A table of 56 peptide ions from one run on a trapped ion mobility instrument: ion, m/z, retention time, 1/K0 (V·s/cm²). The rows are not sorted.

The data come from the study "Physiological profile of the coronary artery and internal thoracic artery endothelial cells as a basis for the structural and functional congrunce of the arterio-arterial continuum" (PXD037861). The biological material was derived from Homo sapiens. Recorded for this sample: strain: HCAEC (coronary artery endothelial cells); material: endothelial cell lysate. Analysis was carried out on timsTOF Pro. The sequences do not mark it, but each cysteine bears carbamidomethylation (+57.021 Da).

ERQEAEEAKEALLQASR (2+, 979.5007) RT 17.8 min; 1/K0 = 1.149
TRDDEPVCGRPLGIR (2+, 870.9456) RT 13.3 min; 1/K0 = 1.078
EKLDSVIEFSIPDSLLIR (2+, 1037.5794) RT 40.7 min; 1/K0 = 1.205
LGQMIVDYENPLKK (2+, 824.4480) RT 24.6 min; 1/K0 = 1.115
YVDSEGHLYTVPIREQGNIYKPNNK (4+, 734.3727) RT 19.6 min; 1/K0 = 0.988
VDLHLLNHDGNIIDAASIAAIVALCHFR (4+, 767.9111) RT 46.6 min; 1/K0 = 1.052
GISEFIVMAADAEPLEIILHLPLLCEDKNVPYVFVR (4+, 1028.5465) RT 47.3 min; 1/K0 = 1.132
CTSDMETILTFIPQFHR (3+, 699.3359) RT 41.2 min; 1/K0 = 0.987
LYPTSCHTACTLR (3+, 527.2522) RT 12.2 min; 1/K0 = 0.864
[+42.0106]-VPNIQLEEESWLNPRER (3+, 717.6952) RT 29.9 min; 1/K0 = 0.990
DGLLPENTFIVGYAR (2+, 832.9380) RT 35.0 min; 1/K0 = 1.098
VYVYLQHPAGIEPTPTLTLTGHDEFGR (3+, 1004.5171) RT 30.9 min; 1/K0 = 1.100
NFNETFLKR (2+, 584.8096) RT 17.2 min; 1/K0 = 0.919
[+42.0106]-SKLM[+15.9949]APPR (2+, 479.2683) RT 13.5 min; 1/K0 = 0.853
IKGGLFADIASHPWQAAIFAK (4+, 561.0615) RT 36.4 min; 1/K0 = 0.864
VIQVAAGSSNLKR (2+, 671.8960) RT 11.6 min; 1/K0 = 1.042
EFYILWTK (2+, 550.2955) RT 32.6 min; 1/K0 = 0.888
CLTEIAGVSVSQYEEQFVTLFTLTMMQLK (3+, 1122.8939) RT 47.6 min; 1/K0 = 1.266
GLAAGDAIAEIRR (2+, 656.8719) RT 19.9 min; 1/K0 = 1.028
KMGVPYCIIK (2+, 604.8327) RT 20.1 min; 1/K0 = 0.957
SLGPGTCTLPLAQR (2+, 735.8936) RT 22.4 min; 1/K0 = 1.015
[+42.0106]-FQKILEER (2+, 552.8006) RT 15.3 min; 1/K0 = 0.911
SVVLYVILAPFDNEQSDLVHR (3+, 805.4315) RT 42.7 min; 1/K0 = 1.017
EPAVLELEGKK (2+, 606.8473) RT 16.9 min; 1/K0 = 0.972
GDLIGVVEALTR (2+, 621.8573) RT 40.3 min; 1/K0 = 0.921
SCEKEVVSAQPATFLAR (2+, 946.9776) RT 21.0 min; 1/K0 = 1.168
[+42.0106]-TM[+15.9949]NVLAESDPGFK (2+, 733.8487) RT 16.4 min; 1/K0 = 1.033
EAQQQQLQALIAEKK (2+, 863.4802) RT 42.1 min; 1/K0 = 1.143
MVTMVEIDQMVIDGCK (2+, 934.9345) RT 37.2 min; 1/K0 = 1.184
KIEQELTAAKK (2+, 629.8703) RT 8.2 min; 1/K0 = 0.955
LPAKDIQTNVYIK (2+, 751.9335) RT 17.6 min; 1/K0 = 1.048
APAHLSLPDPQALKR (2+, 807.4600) RT 20.5 min; 1/K0 = 1.110
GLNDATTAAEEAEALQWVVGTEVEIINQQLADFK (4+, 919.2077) RT 47.6 min; 1/K0 = 1.109
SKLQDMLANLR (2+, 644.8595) RT 27.8 min; 1/K0 = 0.990
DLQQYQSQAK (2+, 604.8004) RT 10.3 min; 1/K0 = 0.926
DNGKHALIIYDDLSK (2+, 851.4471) RT 21.2 min; 1/K0 = 1.091
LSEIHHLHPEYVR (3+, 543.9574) RT 12.1 min; 1/K0 = 0.899
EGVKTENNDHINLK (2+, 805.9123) RT 9.3 min; 1/K0 = 1.054
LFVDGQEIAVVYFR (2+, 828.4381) RT 37.0 min; 1/K0 = 1.093
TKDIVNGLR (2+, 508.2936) RT 11.3 min; 1/K0 = 0.858
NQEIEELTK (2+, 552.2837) RT 14.1 min; 1/K0 = 0.890
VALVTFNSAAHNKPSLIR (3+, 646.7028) RT 21.7 min; 1/K0 = 0.923
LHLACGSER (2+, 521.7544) RT 8.5 min; 1/K0 = 0.856
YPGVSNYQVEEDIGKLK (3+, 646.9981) RT 26.1 min; 1/K0 = 0.918
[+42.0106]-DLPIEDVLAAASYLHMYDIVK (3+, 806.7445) RT 46.1 min; 1/K0 = 1.108
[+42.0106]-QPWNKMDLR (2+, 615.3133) RT 15.6 min; 1/K0 = 0.994
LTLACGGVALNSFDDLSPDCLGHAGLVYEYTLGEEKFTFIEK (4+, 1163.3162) RT 44.2 min; 1/K0 = 1.226
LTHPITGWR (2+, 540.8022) RT 14.1 min; 1/K0 = 0.886
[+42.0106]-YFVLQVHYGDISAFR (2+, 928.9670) RT 34.1 min; 1/K0 = 1.158
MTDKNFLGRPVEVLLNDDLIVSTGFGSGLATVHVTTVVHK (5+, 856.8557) RT 41.1 min; 1/K0 = 1.089
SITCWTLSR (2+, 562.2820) RT 21.8 min; 1/K0 = 0.866
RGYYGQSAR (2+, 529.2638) RT 6.8 min; 1/K0 = 0.875
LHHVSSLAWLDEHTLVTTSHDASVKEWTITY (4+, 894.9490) RT 32.4 min; 1/K0 = 1.041
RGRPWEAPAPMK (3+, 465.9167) RT 12.3 min; 1/K0 = 0.868
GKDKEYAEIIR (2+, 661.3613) RT 11.6 min; 1/K0 = 0.996
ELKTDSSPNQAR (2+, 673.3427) RT 6.6 min; 1/K0 = 0.960